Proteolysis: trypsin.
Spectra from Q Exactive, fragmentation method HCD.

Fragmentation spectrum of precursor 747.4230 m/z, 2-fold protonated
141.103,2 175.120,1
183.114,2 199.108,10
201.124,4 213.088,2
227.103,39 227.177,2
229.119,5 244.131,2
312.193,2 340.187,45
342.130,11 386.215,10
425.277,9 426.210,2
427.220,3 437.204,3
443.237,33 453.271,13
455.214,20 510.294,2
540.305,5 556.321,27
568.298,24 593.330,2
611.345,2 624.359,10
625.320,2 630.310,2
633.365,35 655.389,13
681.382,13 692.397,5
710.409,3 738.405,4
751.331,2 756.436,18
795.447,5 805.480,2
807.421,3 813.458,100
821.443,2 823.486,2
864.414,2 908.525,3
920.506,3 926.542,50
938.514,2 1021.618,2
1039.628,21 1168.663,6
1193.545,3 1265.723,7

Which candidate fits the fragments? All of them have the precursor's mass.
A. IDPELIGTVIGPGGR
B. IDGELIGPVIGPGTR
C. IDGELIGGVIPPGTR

Option: A; peptide: IDPELIGTVIGPGGR.

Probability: 0.99
Ion assignments: y9 at 813.458; y10 at 926.542; PEL internal at 340.187; PE internal at 227.103; y13(2+) at 633.365; y5 at 443.237; y6 at 556.321; b5 at 568.298; y11 at 1039.628; b4 at 455.214; y8 at 756.436; b6 at 681.382; PELI internal at 453.271; y7 at 655.389; DPE internal at 342.130; y4 at 386.215; PE-CO internal at 199.108; y13-H2O(2+) at 624.359; y13 at 1265.723; y12 at 1168.663; y9-H2O at 795.447; b2 at 229.119; a5 at 540.305; a2 at 201.124; b7 at 738.405; a7 at 710.409; y10-H2O at 908.525; b9-H2O at 920.506; b4-H2O at 437.204; a4 at 427.220; PELIG internal at 510.294; PELIGT internal at 611.345; b8-H2O at 821.443; y11-H2O at 1021.618; DP internal at 213.088; LI internal at 227.177; y5-NH3 at 426.210; b9 at 938.514; y1 at 175.120